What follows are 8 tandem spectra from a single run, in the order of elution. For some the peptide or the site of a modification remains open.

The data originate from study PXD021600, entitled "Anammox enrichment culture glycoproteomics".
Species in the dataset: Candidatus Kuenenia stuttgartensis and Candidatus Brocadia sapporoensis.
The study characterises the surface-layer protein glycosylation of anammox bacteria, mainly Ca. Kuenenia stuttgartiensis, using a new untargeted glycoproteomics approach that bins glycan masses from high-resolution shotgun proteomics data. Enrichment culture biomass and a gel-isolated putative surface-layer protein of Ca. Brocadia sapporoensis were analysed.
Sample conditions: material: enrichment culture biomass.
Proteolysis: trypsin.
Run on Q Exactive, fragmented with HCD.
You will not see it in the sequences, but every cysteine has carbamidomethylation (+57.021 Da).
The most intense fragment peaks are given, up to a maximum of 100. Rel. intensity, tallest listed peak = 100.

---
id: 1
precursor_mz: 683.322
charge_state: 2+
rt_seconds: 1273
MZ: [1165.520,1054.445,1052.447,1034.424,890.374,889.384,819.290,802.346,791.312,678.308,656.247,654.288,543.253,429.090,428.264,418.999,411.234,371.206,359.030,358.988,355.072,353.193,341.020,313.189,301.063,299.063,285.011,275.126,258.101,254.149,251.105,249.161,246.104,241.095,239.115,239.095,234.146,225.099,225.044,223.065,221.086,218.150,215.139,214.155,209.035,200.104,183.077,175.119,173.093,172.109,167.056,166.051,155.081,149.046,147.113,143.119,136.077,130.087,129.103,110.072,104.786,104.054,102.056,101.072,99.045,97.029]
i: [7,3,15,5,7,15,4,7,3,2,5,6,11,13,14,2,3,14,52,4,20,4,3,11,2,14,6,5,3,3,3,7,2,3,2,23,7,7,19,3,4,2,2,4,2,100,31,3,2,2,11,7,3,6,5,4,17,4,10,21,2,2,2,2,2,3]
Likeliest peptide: AQIYSMQGDHSK as its M+1 isotope
Chance of being right: 0.99
Monoisotopic mass: 1363.6190 Da
Residues whose order the peaks leave open: A1-Q2, M6-Q7, G8-D9
Fragment assignments: imm. Q = 101.072, imm. M = 104.054, imm. H = 110.072, y1-H2O = 129.103, y1-NH3 = 130.087, imm. Y = 136.077, y1 = 147.113, a2 = 172.109, b2-NH3 = 183.077, b2 = 200.104, HS internal = 225.099, y2 = 234.146, YS internal = 251.105, b3 = 313.189, y3-H2O = 353.193, y3 = 371.206, y5 = 543.253, y6-NH3 = 654.288, y7 = 802.346, y8 = 889.384, y9 = 1052.447, y10 = 1165.520

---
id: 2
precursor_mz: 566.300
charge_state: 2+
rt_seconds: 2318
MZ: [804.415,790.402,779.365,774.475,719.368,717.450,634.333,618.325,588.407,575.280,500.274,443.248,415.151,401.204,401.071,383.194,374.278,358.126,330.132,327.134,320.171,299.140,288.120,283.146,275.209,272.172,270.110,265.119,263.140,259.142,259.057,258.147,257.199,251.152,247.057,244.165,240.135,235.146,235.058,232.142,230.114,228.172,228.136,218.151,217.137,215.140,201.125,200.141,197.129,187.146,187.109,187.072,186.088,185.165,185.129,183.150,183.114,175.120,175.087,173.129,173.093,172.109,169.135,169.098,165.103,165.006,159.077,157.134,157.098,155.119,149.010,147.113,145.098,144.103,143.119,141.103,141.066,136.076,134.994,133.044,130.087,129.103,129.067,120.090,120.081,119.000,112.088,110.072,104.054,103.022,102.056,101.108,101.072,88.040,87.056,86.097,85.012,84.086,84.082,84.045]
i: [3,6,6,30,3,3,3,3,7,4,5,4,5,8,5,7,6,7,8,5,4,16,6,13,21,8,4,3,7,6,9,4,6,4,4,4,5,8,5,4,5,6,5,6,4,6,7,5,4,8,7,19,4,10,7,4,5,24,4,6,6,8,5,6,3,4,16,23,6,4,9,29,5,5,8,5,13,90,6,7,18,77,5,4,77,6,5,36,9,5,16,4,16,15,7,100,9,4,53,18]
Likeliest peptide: [+27.9949]-DDVGETLVKK
Chance of being right: 0.65
Fragment assignments: imm. E-H2O = 84.045, imm. K-NH3 = 84.082, imm. L/I = 86.097, imm. D = 88.040, imm. K = 101.108, imm. E = 102.056, y1-H2O = 129.103, y1-NH3 = 130.087, y1 = 147.113, y2-H2O = 257.199, b2 = 259.057, GET-H2O internal = 270.110, y2 = 275.209, GET internal = 288.120, a3 = 330.132, b3 = 358.126, y3 = 374.278, GETL internal = 401.204, b4 = 415.151, y5 = 588.407, y6 = 717.450, y7 = 774.475

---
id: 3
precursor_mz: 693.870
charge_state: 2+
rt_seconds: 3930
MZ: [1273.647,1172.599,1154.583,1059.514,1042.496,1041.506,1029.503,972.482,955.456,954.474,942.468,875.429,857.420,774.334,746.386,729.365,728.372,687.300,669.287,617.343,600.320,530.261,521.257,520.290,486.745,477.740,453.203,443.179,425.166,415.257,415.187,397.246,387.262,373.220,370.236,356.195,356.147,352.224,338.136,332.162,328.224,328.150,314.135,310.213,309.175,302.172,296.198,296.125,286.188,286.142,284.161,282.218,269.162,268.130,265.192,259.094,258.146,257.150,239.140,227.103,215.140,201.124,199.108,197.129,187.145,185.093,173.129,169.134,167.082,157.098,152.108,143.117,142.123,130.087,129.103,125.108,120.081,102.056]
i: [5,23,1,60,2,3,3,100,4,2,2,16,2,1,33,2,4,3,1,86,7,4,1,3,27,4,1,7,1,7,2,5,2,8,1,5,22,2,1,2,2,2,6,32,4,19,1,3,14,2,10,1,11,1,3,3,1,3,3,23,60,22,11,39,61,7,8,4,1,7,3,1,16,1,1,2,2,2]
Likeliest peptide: ITISPEEPFSPR[+14.0157]
Chance of being right: 0.90
Monoisotopic mass: 1385.7191 Da
Residues whose order the peaks leave open: P11-R12
Fragment assignments: imm. E = 102.056, imm. F = 120.081, SP-CO internal = 157.098, SP-H2O internal = 167.082, IS-CO internal = 173.129, SP internal = 185.093, a2 = 187.145, b2-H2O = 197.129, PE-CO internal = 199.108, IS internal = 201.124, b2 = 215.140, PE internal = 227.103, EE internal = 259.094, y2-NH3 = 269.162, TIS-H2O internal = 284.161, y2 = 286.188, SPE-H2O internal = 296.125, TIS internal = 302.172, b3-H2O = 310.213, SPE internal = 314.135, b3 = 328.224, PFS internal = 332.162, PEE-H2O internal = 338.136, PEE internal = 356.147, y3-NH3 = 356.195, y3 = 373.220, a4 = 387.262, b4-H2O = 397.246, b4 = 415.257, SPEE internal = 443.179, y8-H2O^2 = 477.740, y8^2 = 486.745, y4 = 520.290, y9-H2O^2 = 521.257, y9^2 = 530.261, y5-NH3 = 600.320, y5 = 617.343, PEEPFS internal = 687.300, y6-H2O = 728.372, y6-NH3 = 729.365, y6 = 746.386, y7-H2O = 857.420, y7 = 875.429, y8-H2O = 954.474, y8-NH3 = 955.456, y8 = 972.482, y9-H2O = 1041.506, y9-NH3 = 1042.496, y9 = 1059.514, y10-H2O = 1154.583, y10 = 1172.599, y11 = 1273.647

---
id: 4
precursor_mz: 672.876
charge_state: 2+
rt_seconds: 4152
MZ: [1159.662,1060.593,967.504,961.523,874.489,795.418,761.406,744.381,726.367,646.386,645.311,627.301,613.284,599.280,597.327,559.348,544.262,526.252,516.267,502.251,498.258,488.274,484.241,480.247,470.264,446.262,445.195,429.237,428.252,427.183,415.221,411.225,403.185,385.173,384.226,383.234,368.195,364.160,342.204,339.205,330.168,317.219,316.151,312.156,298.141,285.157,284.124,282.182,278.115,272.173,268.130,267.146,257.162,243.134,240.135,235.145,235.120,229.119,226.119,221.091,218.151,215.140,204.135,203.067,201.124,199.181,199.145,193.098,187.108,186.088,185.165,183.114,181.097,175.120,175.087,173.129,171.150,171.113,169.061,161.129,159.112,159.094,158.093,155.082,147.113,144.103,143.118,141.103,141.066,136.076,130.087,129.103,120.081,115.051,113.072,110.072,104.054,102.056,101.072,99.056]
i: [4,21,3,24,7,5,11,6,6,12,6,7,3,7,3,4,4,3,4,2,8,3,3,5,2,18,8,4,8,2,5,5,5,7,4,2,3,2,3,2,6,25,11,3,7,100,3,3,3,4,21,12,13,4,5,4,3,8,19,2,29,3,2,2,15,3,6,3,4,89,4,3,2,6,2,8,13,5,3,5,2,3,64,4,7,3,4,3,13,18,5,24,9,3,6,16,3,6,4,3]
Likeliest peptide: NAVVSLDSIEVGK[+14.0157]
Chance of being right: 0.30
Fragment assignments: imm. E = 102.056, y1-H2O = 143.118, y1-NH3 = 144.103, a2 = 158.093, VS-CO internal = 159.112, y1 = 161.129, b2-NH3 = 169.061, AV internal = 171.113, VV-CO internal = 171.150, b2 = 186.088, VS internal = 187.108, VV internal = 199.145, y2-NH3 = 201.124, DS internal = 203.067, IE-CO internal = 215.140, y2 = 218.151, LD internal = 229.119, IE internal = 243.134, a3 = 257.162, b3-H2O = 267.146, b3-NH3 = 268.130, b3 = 285.157, SLD-H2O internal = 298.141, SIE-H2O internal = 312.156, SLD internal = 316.151, y3 = 317.219, SIE internal = 330.168, IEV internal = 342.204, b4 = 384.226, SLDS internal = 403.185, VSLD internal = 415.221, y4-H2O = 428.252, y4-NH3 = 429.237, DSIE internal = 445.195, y4 = 446.262, y5 = 559.348, y6 = 646.386, y7-NH3 = 744.381, y7 = 761.406, y8 = 874.489, y9 = 961.523, y10 = 1060.593, y11 = 1159.662

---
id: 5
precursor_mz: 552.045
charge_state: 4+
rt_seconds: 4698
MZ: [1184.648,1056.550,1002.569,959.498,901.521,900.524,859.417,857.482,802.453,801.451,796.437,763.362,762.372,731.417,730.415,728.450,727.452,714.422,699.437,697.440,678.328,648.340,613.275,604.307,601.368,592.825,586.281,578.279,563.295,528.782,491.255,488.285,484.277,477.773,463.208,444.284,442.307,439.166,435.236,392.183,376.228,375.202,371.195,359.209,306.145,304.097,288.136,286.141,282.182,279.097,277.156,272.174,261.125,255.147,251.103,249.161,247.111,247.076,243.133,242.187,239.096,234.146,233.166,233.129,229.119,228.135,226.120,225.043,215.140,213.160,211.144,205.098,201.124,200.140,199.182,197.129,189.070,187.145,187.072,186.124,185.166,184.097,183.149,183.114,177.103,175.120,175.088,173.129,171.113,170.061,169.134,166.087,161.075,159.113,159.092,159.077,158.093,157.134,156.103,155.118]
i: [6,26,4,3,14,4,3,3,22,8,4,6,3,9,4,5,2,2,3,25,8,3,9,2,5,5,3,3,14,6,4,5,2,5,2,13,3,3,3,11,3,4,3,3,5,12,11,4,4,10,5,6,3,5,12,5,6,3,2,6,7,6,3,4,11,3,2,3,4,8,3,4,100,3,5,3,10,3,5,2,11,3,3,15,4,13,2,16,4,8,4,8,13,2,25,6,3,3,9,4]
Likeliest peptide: DIGMDYLVIKPYSQHPLSK as its M+1 isotope
Chance of being right: 0.90
Monoisotopic mass: 2203.1347 Da
Residues whose order the peaks leave open: D1-I2, M4-I9, S13-H15, P16-L17, S18-K19
Fragment assignments: a2 = 201.124, b2 = 229.119, y2 = 234.146, b3 = 286.141, GMD internal = 304.097, DYL internal = 392.183, HPLS internal = 435.236, y4 = 444.284, DYLV internal = 491.255, y9^2 = 528.782, y10^2 = 592.825, PYSQH internal = 613.275, y7 = 796.437, y8 = 959.498, y9 = 1056.550, y10 = 1184.648

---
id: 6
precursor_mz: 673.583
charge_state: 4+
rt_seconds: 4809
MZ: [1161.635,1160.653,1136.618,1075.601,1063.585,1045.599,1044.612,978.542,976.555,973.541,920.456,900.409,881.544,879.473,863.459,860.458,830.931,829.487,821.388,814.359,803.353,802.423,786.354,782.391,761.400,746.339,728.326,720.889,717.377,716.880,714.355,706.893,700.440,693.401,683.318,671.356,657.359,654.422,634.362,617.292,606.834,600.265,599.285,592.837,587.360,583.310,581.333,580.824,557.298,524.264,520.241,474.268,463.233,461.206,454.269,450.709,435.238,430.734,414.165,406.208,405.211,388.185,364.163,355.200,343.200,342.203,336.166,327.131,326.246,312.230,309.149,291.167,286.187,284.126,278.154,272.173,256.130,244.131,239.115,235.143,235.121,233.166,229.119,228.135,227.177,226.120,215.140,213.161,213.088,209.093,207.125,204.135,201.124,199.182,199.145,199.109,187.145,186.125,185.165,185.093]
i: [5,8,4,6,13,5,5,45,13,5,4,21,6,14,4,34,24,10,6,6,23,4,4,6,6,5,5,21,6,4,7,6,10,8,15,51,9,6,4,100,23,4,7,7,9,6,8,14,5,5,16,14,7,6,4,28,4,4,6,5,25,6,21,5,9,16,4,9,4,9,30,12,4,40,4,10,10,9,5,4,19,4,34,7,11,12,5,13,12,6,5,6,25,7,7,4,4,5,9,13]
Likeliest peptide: VEIITHWVPHEVYGMPGEPDNSGK
Chance of being right: 0.99
Monoisotopic mass: 2690.2799 Da
Residues whose order the peaks leave open: V1-E2, I4-H6, G23-K24
Fragment assignments: PD-CO internal = 185.093, y2-H2O = 186.125, IT-CO internal = 187.145, II-CO internal = 199.182, a2 = 201.124, y2 = 204.135, PH-CO internal = 207.125, PD internal = 213.088, IT internal = 215.140, II internal = 227.177, b2 = 229.119, PH internal = 235.121, TH internal = 239.115, PGE internal = 284.126, y3 = 291.167, y6^2 = 309.149, PDN internal = 327.131, b3 = 342.203, PHE internal = 364.163, y4-NH3 = 388.185, y4 = 405.211, PDNS internal = 414.165, y9^2 = 450.709, VPHE internal = 463.233, y5 = 520.241, THWV internal = 524.264, y6-H2O = 599.285, y6-NH3 = 600.265, b10^2 = 606.834, y6 = 617.292, b11^2 = 671.356, PHEVYG internal = 683.318, b6 = 693.401, b12^2 = 720.889, y7-H2O = 728.326, y7 = 746.339, b13^2 = 802.423, y8 = 803.353, b14^2 = 830.931, b7 = 879.473, y9 = 900.409, b8 = 978.542, b9 = 1075.601

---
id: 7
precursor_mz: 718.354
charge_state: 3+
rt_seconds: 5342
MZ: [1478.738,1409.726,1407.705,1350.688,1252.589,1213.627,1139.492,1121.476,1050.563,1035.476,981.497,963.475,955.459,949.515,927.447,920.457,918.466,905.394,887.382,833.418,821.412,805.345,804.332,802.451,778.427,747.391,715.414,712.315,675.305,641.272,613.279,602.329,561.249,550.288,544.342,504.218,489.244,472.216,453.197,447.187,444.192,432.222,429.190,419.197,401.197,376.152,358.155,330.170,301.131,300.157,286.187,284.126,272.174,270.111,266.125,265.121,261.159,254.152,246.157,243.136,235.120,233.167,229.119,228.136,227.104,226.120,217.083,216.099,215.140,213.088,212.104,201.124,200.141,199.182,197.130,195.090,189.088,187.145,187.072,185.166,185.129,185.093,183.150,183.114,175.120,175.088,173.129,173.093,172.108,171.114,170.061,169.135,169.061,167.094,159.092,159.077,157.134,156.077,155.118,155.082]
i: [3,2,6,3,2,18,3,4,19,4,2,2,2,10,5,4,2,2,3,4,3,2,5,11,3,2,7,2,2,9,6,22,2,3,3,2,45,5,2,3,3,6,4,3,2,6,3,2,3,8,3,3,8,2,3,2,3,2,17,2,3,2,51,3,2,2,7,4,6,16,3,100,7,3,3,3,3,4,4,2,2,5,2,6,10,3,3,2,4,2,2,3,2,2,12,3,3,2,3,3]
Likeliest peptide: DLAPDYAGHYTFSLIGGEGR[+14.0157]
Chance of being right: 0.40
Competing matches: DLAPDYAGHYTFSLIGGE[+14.0157]GR - 0.25; DLAPDYAGHYTFSLLGGEGR[+14.0157] - 0.15
Fragment assignments for the leading candidate: LA-CO internal = 157.134, GE-CO internal = 159.077, GH-CO internal = 167.094, GE-H2O internal = 169.061, IG internal = 171.114, y1-NH3 = 172.108, PD-CO internal = 185.093, LA internal = 185.129, GE internal = 187.072, GH internal = 195.090, a2 = 201.124, PD internal = 213.088, IGG internal = 228.136, b2 = 229.119, y2 = 246.157, YT internal = 265.121, AGH internal = 266.125, APD internal = 284.126, b3 = 300.157, HY internal = 301.131, GHY internal = 358.155, PDY internal = 376.152, YAGH internal = 429.190, y4 = 432.222, APDY internal = 447.187, y5-NH3 = 472.216, y5 = 489.244, y6 = 602.329, PDYAGH internal = 641.272, b6 = 675.305, y7 = 715.414, y8 = 802.451, y15^2 = 821.412, y17^2 = 927.447, y9 = 949.515, y10 = 1050.563, y11 = 1213.627, y12 = 1350.688, y13 = 1407.705, y14 = 1478.738

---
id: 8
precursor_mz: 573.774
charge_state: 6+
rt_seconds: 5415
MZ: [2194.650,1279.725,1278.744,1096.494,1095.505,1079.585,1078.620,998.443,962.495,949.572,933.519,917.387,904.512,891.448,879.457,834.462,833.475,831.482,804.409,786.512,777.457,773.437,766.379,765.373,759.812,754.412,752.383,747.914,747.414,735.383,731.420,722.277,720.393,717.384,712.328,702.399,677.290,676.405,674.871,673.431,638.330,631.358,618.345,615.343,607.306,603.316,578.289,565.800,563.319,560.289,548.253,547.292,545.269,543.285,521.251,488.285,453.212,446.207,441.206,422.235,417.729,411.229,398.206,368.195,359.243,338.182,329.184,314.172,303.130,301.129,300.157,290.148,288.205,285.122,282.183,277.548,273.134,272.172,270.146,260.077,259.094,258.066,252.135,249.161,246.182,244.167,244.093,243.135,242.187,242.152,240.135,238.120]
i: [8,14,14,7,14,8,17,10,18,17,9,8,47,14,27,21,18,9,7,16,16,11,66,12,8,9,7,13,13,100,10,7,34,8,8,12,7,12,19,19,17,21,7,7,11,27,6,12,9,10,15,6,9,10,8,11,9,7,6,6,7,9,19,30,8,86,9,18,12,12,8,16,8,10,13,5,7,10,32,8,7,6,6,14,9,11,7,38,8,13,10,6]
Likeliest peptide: MGYIYHMEGEHWDWEKPLAEVVPGKDYR as its M+2 isotope
Chance of being right: 0.90
Monoisotopic mass: 3434.5853 Da
Residues whose order the peaks leave open: M1-E8, G9-E20, G24-K25, Y27-R28
Fragment assignments: PLA internal = 282.183, AEV internal = 300.157, LAE internal = 314.172, y2 = 338.182, y6^2 = 368.195, PGKD internal = 398.206, PLAE internal = 411.229, y7^2 = 417.729, y3 = 453.212, y5 = 638.330, y6 = 735.383, y20^3 = 804.409, y8 = 933.519